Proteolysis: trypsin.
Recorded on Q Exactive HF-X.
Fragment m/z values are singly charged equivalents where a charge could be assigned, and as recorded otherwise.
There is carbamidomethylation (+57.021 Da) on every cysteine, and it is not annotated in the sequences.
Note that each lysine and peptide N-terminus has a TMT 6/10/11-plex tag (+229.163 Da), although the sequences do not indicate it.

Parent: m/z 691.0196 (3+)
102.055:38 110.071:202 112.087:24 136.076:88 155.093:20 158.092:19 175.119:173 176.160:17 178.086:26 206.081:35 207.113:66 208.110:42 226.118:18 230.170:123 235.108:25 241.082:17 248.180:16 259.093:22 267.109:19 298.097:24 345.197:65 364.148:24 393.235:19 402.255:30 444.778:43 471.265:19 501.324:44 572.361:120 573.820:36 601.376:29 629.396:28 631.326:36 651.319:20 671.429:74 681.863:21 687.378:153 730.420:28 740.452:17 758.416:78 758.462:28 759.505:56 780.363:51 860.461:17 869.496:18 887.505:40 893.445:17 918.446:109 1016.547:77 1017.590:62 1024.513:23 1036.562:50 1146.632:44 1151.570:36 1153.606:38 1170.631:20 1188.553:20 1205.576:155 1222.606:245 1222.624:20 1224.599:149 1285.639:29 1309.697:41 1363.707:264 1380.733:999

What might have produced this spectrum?
ATVAVSEEHCAPGATSVR
Conf.: very strong

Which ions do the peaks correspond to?
175.119,y(1)
687.378,y(7)
758.416,y(8)
918.446,y(9)
402.255,b(2)
501.324,b(3)
572.361,b(4)
671.429,b(5)
758.462,b(6)
887.505,b(7)
1016.547,b(8)
1153.606,b(9)
158.092,y(1)-NH3
740.452,b(6)-H2O
869.496,b(7)-H2O
226.118,APG internal
102.055,E immonium
110.071,H immonium
112.087,R-NH3 immonium
230.170,tag ion

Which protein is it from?
Uncharacterized protein KIAA1671 (KIAA1671, Q9BY89), residues 833 to 850.